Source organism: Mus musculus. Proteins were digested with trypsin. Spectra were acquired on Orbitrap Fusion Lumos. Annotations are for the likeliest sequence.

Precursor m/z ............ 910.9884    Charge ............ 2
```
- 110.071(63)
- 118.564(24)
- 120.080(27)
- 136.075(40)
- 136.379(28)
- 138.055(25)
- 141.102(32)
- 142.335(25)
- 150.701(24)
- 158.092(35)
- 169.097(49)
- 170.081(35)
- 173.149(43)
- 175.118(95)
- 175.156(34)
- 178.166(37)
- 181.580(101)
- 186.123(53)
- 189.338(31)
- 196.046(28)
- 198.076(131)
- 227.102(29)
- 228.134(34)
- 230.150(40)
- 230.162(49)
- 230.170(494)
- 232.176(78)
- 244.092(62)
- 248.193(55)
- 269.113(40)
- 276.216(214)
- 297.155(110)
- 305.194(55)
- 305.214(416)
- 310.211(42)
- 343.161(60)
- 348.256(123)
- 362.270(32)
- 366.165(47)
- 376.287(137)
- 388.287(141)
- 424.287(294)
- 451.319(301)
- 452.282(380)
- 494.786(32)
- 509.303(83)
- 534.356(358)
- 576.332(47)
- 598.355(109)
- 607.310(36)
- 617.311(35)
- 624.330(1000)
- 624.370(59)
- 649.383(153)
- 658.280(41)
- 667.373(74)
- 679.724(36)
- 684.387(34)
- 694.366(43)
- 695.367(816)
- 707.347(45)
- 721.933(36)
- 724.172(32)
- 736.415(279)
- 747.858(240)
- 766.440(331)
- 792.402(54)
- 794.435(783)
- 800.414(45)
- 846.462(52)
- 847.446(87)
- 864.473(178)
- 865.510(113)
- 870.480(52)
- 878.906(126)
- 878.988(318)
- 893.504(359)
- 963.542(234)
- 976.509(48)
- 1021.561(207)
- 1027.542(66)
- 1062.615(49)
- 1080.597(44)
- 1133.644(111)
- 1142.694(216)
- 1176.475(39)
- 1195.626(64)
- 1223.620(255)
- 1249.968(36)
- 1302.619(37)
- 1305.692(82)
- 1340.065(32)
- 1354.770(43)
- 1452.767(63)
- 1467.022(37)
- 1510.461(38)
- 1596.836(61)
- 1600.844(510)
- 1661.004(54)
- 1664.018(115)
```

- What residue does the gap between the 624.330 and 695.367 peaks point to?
  Peak-to-peak difference 71.037; matches alanine (A), residue mass 71.037.

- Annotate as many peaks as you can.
  y1 +K(+304.21) at 451.319 | y2 +M(+15.99) at 598.355 | y4 +SD at 800.414 | y6 +VQ at 1027.542 | b1 +(+304.21)-F at 452.282 | b2 +G at 509.303 | b3 +D at 624.330 | b4 +A at 695.367 | b5 +V at 794.435 | b6 +V at 893.504 | b7 +Q at 1021.561 | b9 +SD at 1223.620 | y2-CH4SO at 534.356 | y3-CH4SO at 649.383 | y4-CH4SO at 736.415 | y5-CH4SO at 864.473 | y6-CH4SO at 963.542 | y7-CH4SO at 1062.615 | y8-CH4SO at 1133.644 | y10-CH4SO at 1305.692 | a1 at 424.287 | a4 at 667.373 | a5 at 766.440 | a6 at 865.510 | a9 at 1195.626 | p-CH4SO++ at 878.988 | internal GDA at 244.092 | internal GDAV at 343.161 | imm F at 120.080 | whole tag at 305.214

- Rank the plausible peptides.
  (+304.21)-FGDAVVQSDM(+15.99)K(+304.21)
Estimated confidence: very high, 99%

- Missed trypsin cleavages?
  No site was missed.

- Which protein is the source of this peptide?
  Heat shock 70 kDa protein 1A (Hspa1a, Q61696), residues 78 to 88; it is shared, with other genes numbering 2.

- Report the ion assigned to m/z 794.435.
  The peak at m/z 794.435 belongs to b5, i.e. the first 5 residues (FGDAV), charge 1+.